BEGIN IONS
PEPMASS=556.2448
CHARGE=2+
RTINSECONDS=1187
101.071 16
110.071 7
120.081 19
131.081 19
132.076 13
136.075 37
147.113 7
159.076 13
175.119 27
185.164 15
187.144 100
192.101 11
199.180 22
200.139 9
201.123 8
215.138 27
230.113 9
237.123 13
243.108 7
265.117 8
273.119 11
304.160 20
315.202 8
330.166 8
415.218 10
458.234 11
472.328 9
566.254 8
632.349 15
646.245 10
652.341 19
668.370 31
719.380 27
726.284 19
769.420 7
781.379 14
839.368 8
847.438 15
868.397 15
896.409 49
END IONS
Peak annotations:
  120.081 imm. F
  131.081 a(2)
  159.076 b(2)
  175.119 y(1)
  273.119 b(3)
  304.160 y(2)
  566.254 y(4)
  726.284 y(5)
  839.368 y(6)
Suggested sequence: SANLC[Carbamidomethyl]FDER 99%
Mods: carbamidomethylation on C5
Molecular formula: C45H70N14O17S
Calculated monoisotopic mass: 1110.4764 Da
Matched intensity: 21%
Bond coverage: 6 of 8

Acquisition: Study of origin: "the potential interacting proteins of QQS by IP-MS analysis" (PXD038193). The origin of the sample is Arabidopsis thaliana. The proteins had been digested by trypsin. Acquired on LTQ with HCD.